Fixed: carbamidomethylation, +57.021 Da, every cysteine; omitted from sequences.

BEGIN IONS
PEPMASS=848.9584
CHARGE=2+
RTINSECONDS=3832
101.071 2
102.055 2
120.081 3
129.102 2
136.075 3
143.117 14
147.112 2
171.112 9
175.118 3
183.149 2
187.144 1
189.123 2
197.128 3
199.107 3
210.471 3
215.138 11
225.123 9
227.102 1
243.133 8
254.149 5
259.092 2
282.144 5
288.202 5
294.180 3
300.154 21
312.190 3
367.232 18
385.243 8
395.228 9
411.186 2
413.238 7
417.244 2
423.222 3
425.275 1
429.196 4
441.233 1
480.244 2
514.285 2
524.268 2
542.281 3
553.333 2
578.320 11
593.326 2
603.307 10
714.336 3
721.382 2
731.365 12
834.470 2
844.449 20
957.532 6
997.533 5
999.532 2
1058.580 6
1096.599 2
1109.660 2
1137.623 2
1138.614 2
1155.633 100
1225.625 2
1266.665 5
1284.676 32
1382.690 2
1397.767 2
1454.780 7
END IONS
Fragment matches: imm Q 101.071; a1 102.055; LG-28 internal 143.117; LG internal 171.112; y1 175.118; PT internal 199.107; a2 215.138; b2-18 225.123; EP internal 227.102; b2 243.133; EE internal 259.092; b3-18 282.144; y2 288.202; PTI-18 internal 294.180; b3 300.154; PTI internal 312.190; a4 385.243; b4-18 395.228; b4 413.238; y3 417.244; PTII internal 425.275; GEEL internal 429.196; IEPT internal 441.233; a5 514.285; b5-18 524.268; b5 542.281; PTIIQ internal 553.333; y10^2 578.320; y5 603.307; y6-17 714.336; y6 731.365; y7 844.449; y8 957.532; y9 1058.580; y10-18 1137.623; y10-17 1138.614; y10 1155.633; y11-18 1266.665; y11 1284.676; y12 1397.767; y13 1454.780
Assignment: ELGIEPTIIQGEELR, probability 0.99
Mods: none
Theoretical neutral mass: 1695.9043 Da
Precursor error: -1.2 ppm
Matched intensity: 84%
Bonds covered: 12 of 14
From protein: Probable aminopeptidase NPEPL1 (LOC116306163, A0A6P8IY42)
Order not fixed by the main ion series: E1-L2, G11-E12
Likely interfering peptide: GTGTDGNVYIQLFGEK (2+), giving y1 147.112; y4 480.244; y5 593.326; y6 721.382; y7 834.470; y8 997.533; y9 1096.599; y12 1382.690

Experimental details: The origin of the sample is Actinia fragacea. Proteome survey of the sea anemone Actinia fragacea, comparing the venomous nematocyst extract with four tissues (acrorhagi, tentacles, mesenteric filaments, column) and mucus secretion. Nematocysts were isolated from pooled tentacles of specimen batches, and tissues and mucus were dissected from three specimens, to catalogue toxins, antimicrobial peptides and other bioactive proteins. Sample details: material: nematocysts; extract: SDT buffer protein extract, trypsin digest. The digesting enzyme was trypsin. Mass spectrometer: Q Exactive HF.